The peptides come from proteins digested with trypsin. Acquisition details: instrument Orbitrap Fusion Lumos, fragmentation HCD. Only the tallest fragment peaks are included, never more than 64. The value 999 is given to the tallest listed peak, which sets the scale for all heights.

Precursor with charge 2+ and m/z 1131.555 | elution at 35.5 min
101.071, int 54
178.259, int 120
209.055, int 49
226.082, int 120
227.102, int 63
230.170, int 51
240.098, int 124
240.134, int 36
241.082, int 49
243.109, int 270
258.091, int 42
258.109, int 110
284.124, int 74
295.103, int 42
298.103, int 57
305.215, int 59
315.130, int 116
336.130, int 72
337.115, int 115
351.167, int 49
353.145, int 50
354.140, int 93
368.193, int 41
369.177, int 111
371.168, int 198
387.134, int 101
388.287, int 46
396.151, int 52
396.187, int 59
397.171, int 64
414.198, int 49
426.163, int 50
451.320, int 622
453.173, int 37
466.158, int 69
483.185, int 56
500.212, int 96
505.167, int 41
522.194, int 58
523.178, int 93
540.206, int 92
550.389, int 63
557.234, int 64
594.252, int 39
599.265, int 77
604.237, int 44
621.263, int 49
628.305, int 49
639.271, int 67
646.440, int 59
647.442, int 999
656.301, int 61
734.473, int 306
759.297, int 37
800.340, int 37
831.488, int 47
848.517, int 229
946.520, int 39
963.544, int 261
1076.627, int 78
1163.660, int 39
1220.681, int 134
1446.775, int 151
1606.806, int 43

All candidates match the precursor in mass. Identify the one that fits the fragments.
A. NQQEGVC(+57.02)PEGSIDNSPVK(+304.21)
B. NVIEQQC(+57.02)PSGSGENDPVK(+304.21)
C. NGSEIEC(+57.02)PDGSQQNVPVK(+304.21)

NQQEGVC(+57.02)PEGSIDNSPVK(+304.21), listed as A.

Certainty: almost certain, 99%
Ion assignments:
mz,ion
101.07,imm. Q
226.08,b2-NH3
227.10,internal PE
240.10,internal QE-H2O
243.11,b2
258.09,internal C(+57.02)P
258.11,internal QE
284.12,internal PEG
305.22,intact tag
315.13,internal QEG
354.14,b3-NH3
371.17,b3
387.13,internal C(+57.02)PE
414.20,internal QEGV
451.32,y1
483.19,b4-NH3
500.21,b4
540.21,b5-NH3
550.39,y2
557.23,b5
599.27,internal PEGSID
628.31,a6
639.27,b6-NH3
647.44,y3
656.30,b6
734.47,y4
831.49,y5-NH3
848.52,y5
946.52,y6-NH3
963.54,y6
1076.63,y7
1163.66,y8
1220.68,y9
1446.78,y11
1606.81,y12